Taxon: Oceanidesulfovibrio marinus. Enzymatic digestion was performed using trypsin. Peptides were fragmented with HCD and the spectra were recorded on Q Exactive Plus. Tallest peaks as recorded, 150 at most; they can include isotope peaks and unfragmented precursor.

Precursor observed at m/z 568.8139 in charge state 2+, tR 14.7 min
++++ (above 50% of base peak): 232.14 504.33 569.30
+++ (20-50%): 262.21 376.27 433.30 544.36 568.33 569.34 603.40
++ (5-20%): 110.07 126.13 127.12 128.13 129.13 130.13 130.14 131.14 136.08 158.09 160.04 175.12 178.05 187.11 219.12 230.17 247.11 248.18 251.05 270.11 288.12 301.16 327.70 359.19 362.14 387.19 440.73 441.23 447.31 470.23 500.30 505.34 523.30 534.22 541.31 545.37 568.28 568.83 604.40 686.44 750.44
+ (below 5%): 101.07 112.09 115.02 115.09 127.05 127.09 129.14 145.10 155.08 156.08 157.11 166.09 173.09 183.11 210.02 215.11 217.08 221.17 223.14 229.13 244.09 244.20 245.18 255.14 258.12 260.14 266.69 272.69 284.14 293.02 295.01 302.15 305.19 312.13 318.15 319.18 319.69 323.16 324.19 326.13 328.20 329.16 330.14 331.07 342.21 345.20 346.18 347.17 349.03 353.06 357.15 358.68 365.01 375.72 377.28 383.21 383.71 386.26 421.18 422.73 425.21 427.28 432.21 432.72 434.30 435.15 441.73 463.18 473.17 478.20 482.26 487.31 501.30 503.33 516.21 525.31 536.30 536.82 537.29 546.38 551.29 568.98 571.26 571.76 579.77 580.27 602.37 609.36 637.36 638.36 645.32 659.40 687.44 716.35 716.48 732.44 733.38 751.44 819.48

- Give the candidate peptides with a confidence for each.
  ATDVM(+15.99)VAGK(+229.16)
Reliability: 99%

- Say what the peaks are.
  126.13 reporter ion, 127.12 reporter ion, 128.13 reporter ion, 129.13 reporter ion, 129.14 reporter ion, 130.13 reporter ion, 130.14 reporter ion, 131.14 reporter ion, 145.10 a2, 155.08 b2-H2O, 173.09 b2, 230.17 whole tag, 270.11 b3-H2O, 288.12 b3, 318.15 M(+15.99)VA internal, 346.18 VM(+15.99)V internal, 359.19 a4, 362.14 DVM(+15.99) internal, 375.72 y5²⁺, 376.27 y1, 377.28 y1+i, 387.19 b4, 433.30 y2, 434.30 y2+i, 463.18 TDVM(+15.99) internal, 487.31 y3-NH3, 504.33 y3, 505.34 y3+i, 516.21 b5-H2O, 534.22 b5, 536.82 precursor-CH4SO²⁺, 603.40 y4, 604.40 y4+i, 686.44 y5-CH4SO, 687.44 y5-CH4SO+i, 750.44 y5, 751.44 y5+i

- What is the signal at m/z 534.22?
  The peak at m/z 534.22 comes from b5, that is, the first 5 residues (ATDVM), charge 1+.

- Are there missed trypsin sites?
  Missed sites: 0.

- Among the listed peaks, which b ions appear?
  b2, b3, b4 and b5.

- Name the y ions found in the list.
  y1, y2, y3, y4 and y5.